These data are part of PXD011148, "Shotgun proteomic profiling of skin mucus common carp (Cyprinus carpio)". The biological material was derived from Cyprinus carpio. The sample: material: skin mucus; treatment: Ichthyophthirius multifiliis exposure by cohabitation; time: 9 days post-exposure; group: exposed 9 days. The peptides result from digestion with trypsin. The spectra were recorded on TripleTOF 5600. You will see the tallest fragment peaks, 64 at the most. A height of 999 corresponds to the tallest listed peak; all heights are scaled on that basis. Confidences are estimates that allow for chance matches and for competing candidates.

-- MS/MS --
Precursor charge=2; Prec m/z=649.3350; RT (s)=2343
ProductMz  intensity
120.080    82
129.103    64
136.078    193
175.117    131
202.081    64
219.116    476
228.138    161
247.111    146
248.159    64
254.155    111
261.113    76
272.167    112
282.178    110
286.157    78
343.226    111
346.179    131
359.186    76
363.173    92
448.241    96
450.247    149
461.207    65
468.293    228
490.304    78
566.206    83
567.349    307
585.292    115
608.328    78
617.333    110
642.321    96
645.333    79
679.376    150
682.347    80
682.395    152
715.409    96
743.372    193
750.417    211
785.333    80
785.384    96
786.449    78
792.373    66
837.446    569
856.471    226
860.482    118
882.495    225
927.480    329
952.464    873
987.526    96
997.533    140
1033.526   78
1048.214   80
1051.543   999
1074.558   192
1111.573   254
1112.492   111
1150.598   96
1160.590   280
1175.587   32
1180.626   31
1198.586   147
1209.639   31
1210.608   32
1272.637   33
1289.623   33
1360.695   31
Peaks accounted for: {"175.117": "y1", "272.167": "y2", "468.293": "y4", "567.349": "y5", "682.395": "y6", "882.495": "y8", "997.533": "y9", "1111.573": "y11", "1198.586": "y12"}
Rank 1: VSGGDSLDVPVPR
Posterior probability: 90%
Modifications: none; Formula: C55H92N16O20; Error: -9.2 ppm; Bonds covered: 9 of 12; Protein match: Far upstream element-binding protein 1-like isoform X1 (LOC109083828, A0A9Q9YUM0); Measured neutral mass: 1296.655 Da; Order not shown by the fragments: S6-L7, P10-V11